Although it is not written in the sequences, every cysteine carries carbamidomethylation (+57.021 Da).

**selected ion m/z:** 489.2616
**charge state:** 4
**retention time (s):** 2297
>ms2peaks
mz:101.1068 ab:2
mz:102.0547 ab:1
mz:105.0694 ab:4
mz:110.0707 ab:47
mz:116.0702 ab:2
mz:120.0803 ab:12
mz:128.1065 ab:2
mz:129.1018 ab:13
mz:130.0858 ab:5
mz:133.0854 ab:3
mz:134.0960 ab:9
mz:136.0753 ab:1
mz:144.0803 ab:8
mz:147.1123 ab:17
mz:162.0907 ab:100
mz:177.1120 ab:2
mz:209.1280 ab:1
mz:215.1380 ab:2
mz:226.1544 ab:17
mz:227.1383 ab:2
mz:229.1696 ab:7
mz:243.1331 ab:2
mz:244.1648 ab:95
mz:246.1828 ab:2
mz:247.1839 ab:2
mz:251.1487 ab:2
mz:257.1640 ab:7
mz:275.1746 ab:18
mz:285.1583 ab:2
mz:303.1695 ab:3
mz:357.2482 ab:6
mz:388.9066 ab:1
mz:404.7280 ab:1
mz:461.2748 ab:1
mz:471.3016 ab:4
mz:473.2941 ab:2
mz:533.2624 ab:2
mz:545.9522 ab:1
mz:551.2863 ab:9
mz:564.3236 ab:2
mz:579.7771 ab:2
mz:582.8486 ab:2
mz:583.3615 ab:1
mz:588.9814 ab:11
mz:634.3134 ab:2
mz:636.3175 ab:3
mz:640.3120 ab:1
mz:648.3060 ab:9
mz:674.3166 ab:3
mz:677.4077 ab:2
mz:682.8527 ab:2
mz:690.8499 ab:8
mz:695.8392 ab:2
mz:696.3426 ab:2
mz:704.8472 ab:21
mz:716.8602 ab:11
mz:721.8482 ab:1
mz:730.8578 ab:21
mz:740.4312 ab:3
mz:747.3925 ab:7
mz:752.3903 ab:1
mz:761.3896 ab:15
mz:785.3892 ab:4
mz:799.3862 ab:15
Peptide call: [Acetyl]-FLENEDRRSASLHLPK (confidence 99%)
Modifications: acetylation on the N-terminus
Elemental formula: C85H136N26O27
Calculated mass: 1953.0068 Da
Precursor error: +5.4 ppm
Explained intensity: 73%
Organism: Homo sapiens
Stretches of unproven order: E3-D6, R7-S11
Interpreted peaks: 162.0907 = a1, 244.1648 = y2, 110.0707 = Imm-H, 730.8578 = b12(2+), 275.1746 = a2, 147.1123 = y1, 226.1544 = y2-H2O, 799.3862 = b13(2+), 129.1018 = y1-H2O, 120.0803 = Imm-F, 588.9814 = y15(3+), 551.2863 = y14(3+), 357.2482 = y3, 130.0858 = y1-NH3, 303.1695 = b2, 674.3166 = b11(2+), 227.1383 = y2-NH3, 582.8486 = y10(2+), 285.1583 = b2-H2O, 243.1331 = int LE, 533.2624 = b13(3+), 101.1068 = Imm-K, 251.1487 = int LH, 215.1380 = int LE-CO, 721.8482 = b12-H2O(2+), 388.9066 = y10(3+), 102.0547 = Imm-E

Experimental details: Species: Homo sapiens. Cleaved with trypsin. Fragmentation method: HCD.